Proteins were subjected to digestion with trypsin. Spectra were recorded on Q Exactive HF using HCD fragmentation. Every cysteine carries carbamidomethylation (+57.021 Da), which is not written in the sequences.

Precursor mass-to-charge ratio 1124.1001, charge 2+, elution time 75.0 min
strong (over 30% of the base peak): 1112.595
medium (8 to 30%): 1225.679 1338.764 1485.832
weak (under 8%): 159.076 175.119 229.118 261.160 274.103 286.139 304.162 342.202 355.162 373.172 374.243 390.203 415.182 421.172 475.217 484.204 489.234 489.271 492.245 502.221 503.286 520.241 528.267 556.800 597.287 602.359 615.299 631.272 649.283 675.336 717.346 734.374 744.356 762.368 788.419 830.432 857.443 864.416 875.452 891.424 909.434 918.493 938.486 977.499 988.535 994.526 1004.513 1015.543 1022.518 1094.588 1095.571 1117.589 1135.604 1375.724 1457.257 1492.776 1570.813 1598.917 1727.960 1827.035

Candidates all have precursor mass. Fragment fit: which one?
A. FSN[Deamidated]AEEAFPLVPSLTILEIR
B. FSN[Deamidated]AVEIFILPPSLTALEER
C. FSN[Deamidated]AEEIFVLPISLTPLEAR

Answer: B (FSN[Deamidated]AVEIFILPPSLTALEER). Matches (b and y ions) = 3 for A, 19 for B and 3 for C.

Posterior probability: 90%
Ions assigned: y10 1112.60 | y11 1225.68 | y13 1485.83 | y12 1338.76 | y14 1598.92 | b7 762.37 | y15 1727.96 | b9 1022.52 | b6 649.28 | b8 909.43 | y9 1015.54 | b7-H2O 744.36 | y10-NH3 1095.57 | b5 520.24 | b6-H2O 631.27 | b10 1135.60 | internal N[Deamidated]AVE 415.18 | b9-H2O 1004.51 | y1 175.12 | y2 304.16 | internal EIFI 503.29 | a7 734.37 | b8-H2O 891.42 | internal EIF 390.20 | internal VE 229.12 | internal SN[Deamidated]AV 373.17 | b4 421.17 | internal VEIF 489.27 | internal VEI 342.20 | internal IF 261.16 | a5 492.25 | y10-H2O 1094.59 | y16 1827.04 | internal IFI 374.24 | internal N[Deamidated]AV 286.14 | b10-H2O 1117.59 | y10 2+ 556.80 | y8 918.49 | a9 994.53 | internal SN[Deamidated]A 274.10